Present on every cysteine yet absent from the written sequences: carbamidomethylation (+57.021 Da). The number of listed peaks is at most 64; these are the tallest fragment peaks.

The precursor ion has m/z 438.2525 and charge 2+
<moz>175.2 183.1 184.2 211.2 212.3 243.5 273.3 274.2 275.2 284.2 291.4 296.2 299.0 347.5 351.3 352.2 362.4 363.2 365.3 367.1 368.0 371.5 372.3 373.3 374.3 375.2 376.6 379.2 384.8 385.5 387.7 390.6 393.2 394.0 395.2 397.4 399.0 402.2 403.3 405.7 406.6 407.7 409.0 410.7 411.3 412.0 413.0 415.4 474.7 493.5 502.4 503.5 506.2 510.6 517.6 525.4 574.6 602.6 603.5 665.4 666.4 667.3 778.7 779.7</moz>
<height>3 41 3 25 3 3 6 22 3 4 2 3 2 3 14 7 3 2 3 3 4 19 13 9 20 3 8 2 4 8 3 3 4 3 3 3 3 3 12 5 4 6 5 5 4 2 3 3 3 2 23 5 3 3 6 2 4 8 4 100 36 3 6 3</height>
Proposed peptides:
  PIYVEVR, probability 99%
Mods: none
Elemental formula: C41H66N10O11
Theoretical neutral mass: 874.4913 Da
Matched intensity: 55%
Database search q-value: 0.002
Protein match: Zona pellucida glycoprotein 1 (ZP1, A0A8V0Z7G6)
Location: 846-852
Neutral mass: 874.490 Da
Termini: one end was not made by the enzyme
Annotated peaks: 665.4 (y5); 183.1 (a2); 666.4 (y5 isotope); 211.2 (b2); 502.4 (y4); 274.2 (y2); 374.3 (b3); 403.3 (y3); 503.5 (y4 isotope); 175.2 (y1); 375.2 (b3 isotope)

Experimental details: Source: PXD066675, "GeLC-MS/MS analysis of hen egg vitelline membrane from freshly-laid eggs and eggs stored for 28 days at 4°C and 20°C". Source species: Gallus gallus. Recorded for this sample: strain: Lohmann Tradition laying hens; material: egg vitelline membrane; time: 28 days storage; treatment: storage at 4 °C. enzyme=trypsin. Measurements were performed with LTQ Orbitrap Velos as the instrument. Expect fragment mass errors of up to 0.5 m/z.